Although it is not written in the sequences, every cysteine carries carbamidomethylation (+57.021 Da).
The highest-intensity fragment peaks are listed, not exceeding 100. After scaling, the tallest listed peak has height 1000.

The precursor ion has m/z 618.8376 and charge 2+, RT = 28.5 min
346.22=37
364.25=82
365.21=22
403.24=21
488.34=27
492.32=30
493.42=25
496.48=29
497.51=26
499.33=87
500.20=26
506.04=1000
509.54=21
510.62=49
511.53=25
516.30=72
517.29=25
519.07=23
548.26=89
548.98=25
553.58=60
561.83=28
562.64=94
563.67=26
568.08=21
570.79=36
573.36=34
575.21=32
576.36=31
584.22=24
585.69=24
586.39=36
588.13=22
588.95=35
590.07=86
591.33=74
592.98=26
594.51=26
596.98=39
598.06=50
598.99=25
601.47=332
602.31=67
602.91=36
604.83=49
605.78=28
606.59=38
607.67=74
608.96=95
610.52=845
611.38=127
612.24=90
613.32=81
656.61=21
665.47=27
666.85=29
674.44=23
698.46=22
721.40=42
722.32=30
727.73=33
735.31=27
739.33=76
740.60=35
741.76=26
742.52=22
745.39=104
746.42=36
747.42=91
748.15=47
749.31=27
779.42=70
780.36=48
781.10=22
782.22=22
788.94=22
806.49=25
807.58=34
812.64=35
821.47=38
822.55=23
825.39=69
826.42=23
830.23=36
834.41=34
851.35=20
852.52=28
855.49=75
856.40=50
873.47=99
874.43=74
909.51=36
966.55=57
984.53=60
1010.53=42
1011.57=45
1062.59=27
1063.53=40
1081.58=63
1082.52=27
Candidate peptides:
- LIHQNDIIDR: almost certain
Elemental formula: C53H89N17O17
Calculated mass: 1235.6622 Da
Share of listed intensity explained: 31%
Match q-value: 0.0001
Protein match: Cytosolic carboxypeptidase 1 (Agtpbp1, Q641K1)
Protein positions: 674-683
Protein's organism: Mus musculus
Order not shown by the fragments: N5-D6, I8-D9
Fragment ions: 403.24 y3; 516.30 y4; 745.39 y6; 873.47 y7; 1010.53 y8; 506.04 y8++; 562.64 y9++; 364.25 b3; 492.32 b4; 721.40 b6; 834.41 b7; 1062.59 b9; 499.33 y4-NH3; 855.49 y7-H2O; 346.22 b3-H2O; 365.21 b3 isotope; 500.20 y4-NH3 isotope; 517.29 y4 isotope; 746.42 y6 isotope

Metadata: The sample originates from Mus musculus. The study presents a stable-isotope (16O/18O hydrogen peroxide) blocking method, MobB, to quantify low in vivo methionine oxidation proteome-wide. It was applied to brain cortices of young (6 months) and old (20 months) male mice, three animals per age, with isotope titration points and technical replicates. Sample details: strain: C57BL/6; material: brain cortex. Digestion was done with trypsin. Instrument: Orbitrap Fusion Lumos (fragmentation by CID). Fragment m/z values are accurate only to about 0.5.